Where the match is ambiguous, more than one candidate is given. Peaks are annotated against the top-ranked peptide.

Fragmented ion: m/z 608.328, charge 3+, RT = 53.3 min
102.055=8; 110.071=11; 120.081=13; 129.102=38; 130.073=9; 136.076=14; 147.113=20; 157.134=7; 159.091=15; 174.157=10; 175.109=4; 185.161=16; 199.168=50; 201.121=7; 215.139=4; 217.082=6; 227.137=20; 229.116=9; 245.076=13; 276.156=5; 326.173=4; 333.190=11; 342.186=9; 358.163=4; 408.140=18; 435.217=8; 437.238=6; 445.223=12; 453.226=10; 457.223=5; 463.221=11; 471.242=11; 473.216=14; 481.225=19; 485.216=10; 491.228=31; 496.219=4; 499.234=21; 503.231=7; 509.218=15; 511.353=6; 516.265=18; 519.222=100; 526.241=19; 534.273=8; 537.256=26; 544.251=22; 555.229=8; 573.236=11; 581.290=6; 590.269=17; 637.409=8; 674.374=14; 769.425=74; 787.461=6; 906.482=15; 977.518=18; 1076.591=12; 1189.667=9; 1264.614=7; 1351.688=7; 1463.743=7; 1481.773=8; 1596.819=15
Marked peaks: 147.113 [y1], 333.190 [y2], 769.425 [y6], 906.482 [y7], 977.518 [y8], 1076.591 [y9], 1189.667 [y10], 1481.773 [y12], 1596.819 [y13], 471.242 [b4], 129.102 [y1-H2O], 1463.743 [y12-H2O], 453.226 [b4-H2O], 358.163 [int LDE], 408.140 [int DEY], 437.238 [int PPLE], 102.055 [E immonium], 110.071 [H immonium], 136.076 [Y immonium], 159.091 [W immonium]
Matches:
1. ILDEYLVAHPPLEWK (confidence 0.99)
Modified residues: none | Calculated monoisotopic mass: 1821.9665 Da | Bonds covered: 10 of 14 | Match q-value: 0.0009 | Neutral mass: 1821.962 Da | Residues whose order the peaks leave open: P10-E13

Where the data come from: Peptides were generated by digestion with trypsin.